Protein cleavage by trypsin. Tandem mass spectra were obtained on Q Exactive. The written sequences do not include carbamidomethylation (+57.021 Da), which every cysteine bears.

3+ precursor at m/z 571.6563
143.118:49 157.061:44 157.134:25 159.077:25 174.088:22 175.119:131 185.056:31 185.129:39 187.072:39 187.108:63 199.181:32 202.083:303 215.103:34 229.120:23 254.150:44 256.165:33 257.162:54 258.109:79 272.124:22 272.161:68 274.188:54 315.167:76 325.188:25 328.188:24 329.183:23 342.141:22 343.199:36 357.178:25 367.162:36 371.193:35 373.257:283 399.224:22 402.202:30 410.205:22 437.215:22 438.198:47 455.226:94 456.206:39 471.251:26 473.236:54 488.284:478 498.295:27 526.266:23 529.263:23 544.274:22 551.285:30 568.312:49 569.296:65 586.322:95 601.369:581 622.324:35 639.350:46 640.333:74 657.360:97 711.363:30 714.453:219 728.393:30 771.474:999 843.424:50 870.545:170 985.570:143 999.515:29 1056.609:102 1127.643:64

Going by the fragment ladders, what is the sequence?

The precursor ion (m/z 571.6563, charge 3+) has a neutral mass of 1711.947 Da.

Series: y; read from: C-terminus; start: water plus a proton (19.018):
y1 175.119: +156.101 = R
y2 274.188: +99.069 = V
y3 373.257: +99.069 = V
y4 488.284: +115.027 = D
y5 601.369: +113.085 = L/I
y6 714.453: +113.084 = L/I
y7 771.474: +57.021 = G
y8 870.545: +99.071 = V
y9 985.570: +115.025 = D
y10 1056.609: +71.039 = A
y11 1127.643: +71.034 = A
What is left from the last y ion to MH+: 585.31 = a stretch of undetermined residues

b series, reading in from the N-terminus, initial value a proton (1.007):
b2 202.083: +201.076 = a gap that could be N + S
b3 315.167: +113.084 = L/I
b4 402.202: +87.035 = S
b5 473.236: +71.034 = A
b6 586.322: +113.086 = L/I
b7 657.360: +71.038 = A
b8 728.393: +71.033 = A
b9 843.424: +115.031 = D
b ion 999.515: +156.091 = a gap that could be R, or G + V

Putting the steps together: (201.076 Da)LSALAADVGLLDVVR. This is not a full sequence. L stands for leucine or isoleucine, which have the same mass.

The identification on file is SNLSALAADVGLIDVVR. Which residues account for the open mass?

201.076 = SN (calculated 201.075)
The peptide's calculated mass is 1711.947 Da.

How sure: 0.99
Interpreted peaks: 157.134 (internal AL-CO); 159.077 (internal SA); 174.088 (a2+); 175.119 (y1+); 185.056 (b2-NH3+); 185.129 (internal AL); 187.072 (internal AD); 187.108 (internal DV-CO); 202.083 (b2+); 215.103 (internal DV); 229.120 (internal ID); 254.150 (internal LSA-H2O); 256.165 (internal ALA); 257.162 (y2-NH3+); 258.109 (internal AAD); 272.124 (internal DVG); 272.161 (internal LSA); 274.188 (y2+); 315.167 (b3+); 328.188 (internal IDV); 343.199 (internal SALA); 357.178 (internal AADV); 371.193 (internal LAAD); 373.257 (y3+); 399.224 (internal GLID); 402.202 (b4+); 455.226 (b5-H2O+); 456.206 (b5-NH3+); 473.236 (b5+); 488.284 (y4+); 568.312 (b6-H2O+); 569.296 (b6-NH3+); 586.322 (b6+); 601.369 (y5+); 639.350 (b7-H2O+); 640.333 (b7-NH3+); 657.360 (b7+); 711.363 (b8-NH3+); 714.453 (y6+); 728.393 (b8+); 771.474 (y7+); 843.424 (b9+); 870.545 (y8+); 985.570 (y9+); 999.515 (b11+); 1056.609 (y10+); 1127.643 (y11+)